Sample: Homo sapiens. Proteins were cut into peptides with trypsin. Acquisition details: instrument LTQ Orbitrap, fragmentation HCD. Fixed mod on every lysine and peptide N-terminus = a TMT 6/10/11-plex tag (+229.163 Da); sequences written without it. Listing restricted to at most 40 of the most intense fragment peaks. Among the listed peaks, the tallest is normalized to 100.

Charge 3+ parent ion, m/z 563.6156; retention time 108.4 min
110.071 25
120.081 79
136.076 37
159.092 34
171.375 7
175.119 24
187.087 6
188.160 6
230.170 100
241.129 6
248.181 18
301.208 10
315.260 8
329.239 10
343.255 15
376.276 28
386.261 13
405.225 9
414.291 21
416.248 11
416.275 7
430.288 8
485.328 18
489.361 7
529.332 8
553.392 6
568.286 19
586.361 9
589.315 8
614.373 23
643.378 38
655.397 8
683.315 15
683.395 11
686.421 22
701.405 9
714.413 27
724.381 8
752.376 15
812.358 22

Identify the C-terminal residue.
Arginine, symbol R.

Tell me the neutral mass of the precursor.
1687.825 Da. Working: subtract the proton mass 1.00728 from the m/z, then multiply by 3.

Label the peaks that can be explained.
F immonium	120.081
Y immonium	136.076
W immonium	159.092
y1	175.119
whole tag	230.170
y3-CH4SO	405.225
b1	416.248
b2	529.332
y4-CH4SO	568.286
b3	586.361
b4	643.378
y5-CH4SO	683.315
a5	686.421
b5	714.413
y6-CH4SO	812.358

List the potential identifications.
* WLGGAVEDYFM(+15.99)R, very strong

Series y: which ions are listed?
y1.

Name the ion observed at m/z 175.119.
The ion y1 accounts for m/z 175.119: the last residue (R), charge 1+.